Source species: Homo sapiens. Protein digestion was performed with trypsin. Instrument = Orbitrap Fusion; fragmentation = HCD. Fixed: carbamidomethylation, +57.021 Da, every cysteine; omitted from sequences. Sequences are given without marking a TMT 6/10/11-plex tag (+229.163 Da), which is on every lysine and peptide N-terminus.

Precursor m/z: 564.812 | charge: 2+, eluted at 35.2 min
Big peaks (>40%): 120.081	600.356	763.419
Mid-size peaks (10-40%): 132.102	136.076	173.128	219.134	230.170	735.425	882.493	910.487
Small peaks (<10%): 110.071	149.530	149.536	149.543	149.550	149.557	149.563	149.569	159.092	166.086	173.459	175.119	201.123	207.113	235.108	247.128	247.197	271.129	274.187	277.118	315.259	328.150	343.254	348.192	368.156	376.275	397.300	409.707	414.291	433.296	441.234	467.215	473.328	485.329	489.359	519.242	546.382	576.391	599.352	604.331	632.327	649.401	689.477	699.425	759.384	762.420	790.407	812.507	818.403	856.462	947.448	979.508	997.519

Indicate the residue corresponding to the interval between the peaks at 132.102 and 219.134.
It works out to 87.032, which fits serine (S) (residue mass 87.032).

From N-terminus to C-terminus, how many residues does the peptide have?
8 residues in total.

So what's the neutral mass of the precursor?
Subtract 1.00728 from the m/z and multiply the result by 2: 1127.609 Da.

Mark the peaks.
mz,ion
600.356,b_4
763.419,b_5
120.081,imm F
219.134,y_2
136.076,imm Y
910.487,b_6
132.102,y_1
230.170,cleaved tag
882.493,a_6
735.425,a_5
343.254,b_1
414.291,b_2
485.329,b_3
235.108,int FS
979.508,b_7-H2O
201.123,y_2-H2O
997.519,b_7
207.113,int FS-CO
348.192,y_3-H2O
315.259,a_1

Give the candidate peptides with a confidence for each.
{"LAADYFSL": "99%"}